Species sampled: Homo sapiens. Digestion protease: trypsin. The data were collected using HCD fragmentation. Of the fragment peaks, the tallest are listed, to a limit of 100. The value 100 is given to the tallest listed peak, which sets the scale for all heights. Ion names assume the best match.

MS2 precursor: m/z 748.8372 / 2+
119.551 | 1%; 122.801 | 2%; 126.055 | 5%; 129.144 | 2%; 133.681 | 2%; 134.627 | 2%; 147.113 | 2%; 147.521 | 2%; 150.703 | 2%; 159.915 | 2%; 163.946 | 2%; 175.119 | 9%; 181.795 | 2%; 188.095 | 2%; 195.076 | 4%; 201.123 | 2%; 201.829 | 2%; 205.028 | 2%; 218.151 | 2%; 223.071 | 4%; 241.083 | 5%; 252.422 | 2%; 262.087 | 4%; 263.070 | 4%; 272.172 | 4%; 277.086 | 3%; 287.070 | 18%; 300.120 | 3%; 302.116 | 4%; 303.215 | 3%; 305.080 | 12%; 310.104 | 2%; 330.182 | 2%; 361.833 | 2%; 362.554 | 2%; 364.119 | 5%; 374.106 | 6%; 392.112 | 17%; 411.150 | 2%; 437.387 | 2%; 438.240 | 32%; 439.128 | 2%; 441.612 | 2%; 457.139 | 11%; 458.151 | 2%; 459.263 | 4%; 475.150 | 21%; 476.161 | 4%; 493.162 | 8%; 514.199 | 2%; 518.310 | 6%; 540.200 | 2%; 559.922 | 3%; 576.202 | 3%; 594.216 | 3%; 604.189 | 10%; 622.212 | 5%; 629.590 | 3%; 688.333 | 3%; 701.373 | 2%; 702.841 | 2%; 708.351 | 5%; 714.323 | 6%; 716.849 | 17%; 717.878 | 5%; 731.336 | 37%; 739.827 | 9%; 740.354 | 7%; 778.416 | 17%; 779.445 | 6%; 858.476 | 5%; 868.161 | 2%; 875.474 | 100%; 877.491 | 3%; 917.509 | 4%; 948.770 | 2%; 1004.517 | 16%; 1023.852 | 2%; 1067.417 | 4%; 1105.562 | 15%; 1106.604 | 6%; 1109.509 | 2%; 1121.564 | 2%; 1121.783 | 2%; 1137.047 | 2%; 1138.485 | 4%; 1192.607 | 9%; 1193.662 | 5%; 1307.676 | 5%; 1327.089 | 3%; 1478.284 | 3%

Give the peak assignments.
175.119 y1 +R; 303.215 y2 +K; 518.310 y4 +SQ; 778.416 y6 +PY; 875.474 y7 +P; 438.240 y7(2+); 1004.517 y8 +E; 1105.562 y9 +T; 1192.607 y10 +S; 305.080 b2 +(ac)-M(ox)D; 392.112 b3 +S; 493.162 b4 +T; 622.212 b5 +E; 241.083 b2-CH4SO; 287.070 b2-H2O; 374.106 b3-H2O; 475.150 b4-H2O; 604.189 b5-H2O; 277.086 a2; 364.119 a3; 739.827 precursor-H2O(2+)

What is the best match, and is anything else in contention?
(ac)-M(ox)DSTEPPYSQKR, near certain, 99%